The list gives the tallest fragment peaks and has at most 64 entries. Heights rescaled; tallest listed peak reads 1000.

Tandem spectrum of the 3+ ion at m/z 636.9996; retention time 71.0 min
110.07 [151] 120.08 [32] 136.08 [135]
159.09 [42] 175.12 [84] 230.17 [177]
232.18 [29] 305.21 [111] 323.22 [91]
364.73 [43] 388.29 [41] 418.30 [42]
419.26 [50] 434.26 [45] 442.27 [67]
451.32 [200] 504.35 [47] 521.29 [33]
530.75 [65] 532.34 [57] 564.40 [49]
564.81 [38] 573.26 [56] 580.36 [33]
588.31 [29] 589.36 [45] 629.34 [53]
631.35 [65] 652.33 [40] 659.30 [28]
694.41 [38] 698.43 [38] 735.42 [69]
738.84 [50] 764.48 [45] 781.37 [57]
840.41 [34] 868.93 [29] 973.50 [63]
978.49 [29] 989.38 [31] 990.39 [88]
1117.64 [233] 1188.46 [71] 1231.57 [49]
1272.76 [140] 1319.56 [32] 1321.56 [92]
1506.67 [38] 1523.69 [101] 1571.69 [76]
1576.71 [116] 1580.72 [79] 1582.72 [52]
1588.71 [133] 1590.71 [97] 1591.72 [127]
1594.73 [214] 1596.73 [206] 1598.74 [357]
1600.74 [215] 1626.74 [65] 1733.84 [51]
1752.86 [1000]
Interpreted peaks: 305.21 [tag ion], 451.32 [y1], 521.29 [b2], 564.40 [y2], 564.81 [y7++], 629.34 [y8++], 652.33 [b3], 764.48 [y4], 781.37 [b4]
Putative peptide: [TMTpro]-SEMEVQDAELK[TMTpro] + a sodium ion in place of a proton (+21.982 Da) (site open) 40%; something else 60%

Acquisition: Biological source: Mus musculus. Sample details: material: chondrocytes; extract: total protein (unenriched); fraction: 02. Digestion was done with trypsin. The peptides were measured on Orbitrap Fusion Lumos.